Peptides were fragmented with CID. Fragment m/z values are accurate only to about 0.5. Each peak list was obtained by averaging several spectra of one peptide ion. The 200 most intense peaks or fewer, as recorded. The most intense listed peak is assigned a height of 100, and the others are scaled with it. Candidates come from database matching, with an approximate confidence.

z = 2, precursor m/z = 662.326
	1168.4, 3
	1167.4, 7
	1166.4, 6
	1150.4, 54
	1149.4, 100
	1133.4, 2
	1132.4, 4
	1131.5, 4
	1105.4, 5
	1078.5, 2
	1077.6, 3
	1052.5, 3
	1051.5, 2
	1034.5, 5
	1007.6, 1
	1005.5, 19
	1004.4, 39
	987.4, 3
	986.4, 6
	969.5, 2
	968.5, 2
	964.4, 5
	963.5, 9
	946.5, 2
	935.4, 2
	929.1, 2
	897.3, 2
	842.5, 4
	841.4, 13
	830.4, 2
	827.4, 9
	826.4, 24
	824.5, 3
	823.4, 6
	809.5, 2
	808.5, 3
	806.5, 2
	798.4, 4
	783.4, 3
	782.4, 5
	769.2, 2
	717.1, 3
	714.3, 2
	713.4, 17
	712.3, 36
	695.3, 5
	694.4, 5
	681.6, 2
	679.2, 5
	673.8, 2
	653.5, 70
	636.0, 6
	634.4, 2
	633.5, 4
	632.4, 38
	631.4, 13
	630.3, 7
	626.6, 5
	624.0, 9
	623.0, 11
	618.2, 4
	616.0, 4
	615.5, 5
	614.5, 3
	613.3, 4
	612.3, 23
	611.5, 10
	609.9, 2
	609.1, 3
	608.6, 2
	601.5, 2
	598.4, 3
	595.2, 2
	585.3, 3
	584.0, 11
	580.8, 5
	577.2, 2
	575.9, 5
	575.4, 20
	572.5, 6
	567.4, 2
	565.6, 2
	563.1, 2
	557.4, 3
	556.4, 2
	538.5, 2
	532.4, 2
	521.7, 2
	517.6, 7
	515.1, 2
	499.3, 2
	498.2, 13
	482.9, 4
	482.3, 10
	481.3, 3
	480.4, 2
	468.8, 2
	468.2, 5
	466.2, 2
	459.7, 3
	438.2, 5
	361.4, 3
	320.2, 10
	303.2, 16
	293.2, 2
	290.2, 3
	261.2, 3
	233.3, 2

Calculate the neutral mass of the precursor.
By the relation M = (m/z − 1.00728) × 2, M is 1322.637 Da.

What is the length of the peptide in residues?
The peptide has 10 residues.

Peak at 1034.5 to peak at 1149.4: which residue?
The gap is 114.9, which matches aspartate (D), residue mass 115.0.

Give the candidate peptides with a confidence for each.
YRYETLHADR
Assignment confidence: 0.99

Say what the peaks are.
290.2 -> y2+ | 303.2 -> b2-NH3+ | 320.2 -> b2+ | 466.2 -> b3-NH3+ | 481.3 -> y4-NH3+ | 482.3 -> b7++ | 498.2 -> y4+ | 499.3 -> y4+ isotope | 575.4 -> b9++ | 611.5 -> y5+ | 612.3 -> b4+ | 613.3 -> b4+ isotope | 653.5 -> precursor-H2O++ | 694.4 -> y6-H2O+ | 712.3 -> y6+ | 798.4 -> a6+ | 823.4 -> y7-H2O+ | 824.5 -> y7-H2O+ isotope | 826.4 -> b6+ | 827.4 -> b6+ isotope | 841.4 -> y7+ | 842.5 -> y7+ isotope | 946.5 -> b7-NH3+ | 963.5 -> b7+ | 964.4 -> b7+ isotope | 986.4 -> y8-H2O+ | 1004.4 -> y8+ | 1005.5 -> y8+ isotope | 1034.5 -> b8+ | 1131.5 -> b9-H2O+ | 1132.4 -> b9-NH3+ | 1133.4 -> b9-NH3+ isotope | 1149.4 -> b9+ | 1150.4 -> b9+ isotope